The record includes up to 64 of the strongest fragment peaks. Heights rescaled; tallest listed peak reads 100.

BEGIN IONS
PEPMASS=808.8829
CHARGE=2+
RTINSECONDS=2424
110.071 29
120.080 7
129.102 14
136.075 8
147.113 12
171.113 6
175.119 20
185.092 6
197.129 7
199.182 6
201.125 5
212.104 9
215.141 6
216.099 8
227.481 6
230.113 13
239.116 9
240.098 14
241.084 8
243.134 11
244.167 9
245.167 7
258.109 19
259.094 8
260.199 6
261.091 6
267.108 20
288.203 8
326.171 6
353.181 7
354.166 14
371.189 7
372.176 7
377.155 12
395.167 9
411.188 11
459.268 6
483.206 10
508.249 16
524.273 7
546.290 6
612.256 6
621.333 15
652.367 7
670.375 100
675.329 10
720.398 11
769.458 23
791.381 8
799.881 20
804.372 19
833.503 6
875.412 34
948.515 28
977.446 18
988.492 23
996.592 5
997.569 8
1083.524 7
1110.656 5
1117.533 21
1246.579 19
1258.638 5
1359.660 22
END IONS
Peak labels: {"y1 +R": 175.12, "y2 +L": 288.20, "y4 +EE": 546.29, "y5 +E": 675.33, "y6 +E": 804.37, "y7 +A": 875.41, "y8 +L": 988.49, "y9 +E": 1117.53, "y10 +E": 1246.58, "y11 +L": 1359.66, "b2 +QE": 258.11, "b3 +L": 371.19, "b2-H2O": 240.10, "b2-NH3": 241.08, "b3-H2O": 353.18, "b3-NH3": 354.17, "b4-NH3": 483.21, "b5-NH3": 612.26, "a2": 230.11, "precursor-H2O 2+": 799.88, "internal ELE": 372.18}
Peptide call: QELEELAEEEELR
Match confidence: confident
Precursor mass error: -4.0 ppm | Order taken from the database: Q1-E2
Looks chimeric with: HEQILVLDPPTDLK/2 at m/z 809.44, with y1 147.11, y2 260.20, b2 267.11, b3 395.17, b4 508.25, b5 621.33, y6 670.38, b6 720.40, b8 948.52

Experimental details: The sample under study is from Bos taurus. Conditions of this sample: strain: Holstein; material: rumen epithelium. Proteolysis was carried out with trypsin. Fragment spectra were generated by HCD and measured on Q Exactive HF.